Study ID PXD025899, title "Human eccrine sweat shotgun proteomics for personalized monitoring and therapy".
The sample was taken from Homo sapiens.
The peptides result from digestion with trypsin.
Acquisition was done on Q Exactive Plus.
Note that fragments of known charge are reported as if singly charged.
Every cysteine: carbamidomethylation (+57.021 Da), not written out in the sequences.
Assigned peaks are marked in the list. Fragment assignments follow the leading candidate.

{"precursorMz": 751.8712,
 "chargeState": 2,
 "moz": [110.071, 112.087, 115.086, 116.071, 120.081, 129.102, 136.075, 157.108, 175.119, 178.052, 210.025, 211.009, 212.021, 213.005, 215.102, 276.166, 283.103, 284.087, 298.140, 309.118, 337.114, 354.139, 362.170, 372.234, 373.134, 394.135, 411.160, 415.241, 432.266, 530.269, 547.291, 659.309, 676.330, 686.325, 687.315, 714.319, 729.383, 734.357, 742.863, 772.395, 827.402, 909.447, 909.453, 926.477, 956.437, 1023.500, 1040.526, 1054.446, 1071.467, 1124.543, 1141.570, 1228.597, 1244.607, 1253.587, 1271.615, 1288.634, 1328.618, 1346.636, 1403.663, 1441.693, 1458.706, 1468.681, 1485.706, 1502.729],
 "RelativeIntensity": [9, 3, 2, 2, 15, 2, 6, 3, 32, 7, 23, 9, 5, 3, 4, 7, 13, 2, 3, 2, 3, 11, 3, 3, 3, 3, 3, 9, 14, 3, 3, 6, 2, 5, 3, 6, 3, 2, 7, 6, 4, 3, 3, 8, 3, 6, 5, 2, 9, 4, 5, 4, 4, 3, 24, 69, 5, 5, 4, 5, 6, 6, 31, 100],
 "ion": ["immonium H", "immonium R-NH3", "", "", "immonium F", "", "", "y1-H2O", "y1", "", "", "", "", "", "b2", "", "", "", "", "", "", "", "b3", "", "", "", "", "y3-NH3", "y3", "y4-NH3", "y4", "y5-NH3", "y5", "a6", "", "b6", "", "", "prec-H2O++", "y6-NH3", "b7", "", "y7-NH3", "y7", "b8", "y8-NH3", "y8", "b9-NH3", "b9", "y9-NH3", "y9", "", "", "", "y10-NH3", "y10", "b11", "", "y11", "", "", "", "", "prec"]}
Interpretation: VDFTNHLEDTRR
Assignment confidence: 99%
Alternative assignments: none found
Modified residues: none | Formula: C63H99N21O22 | Calculated mass: 1501.7274 Da | Precursor error: +0.3 ppm | Explained intensity: 67% | Cleavages seen: 10 of 11 | Neutral mass: 1501.728 Da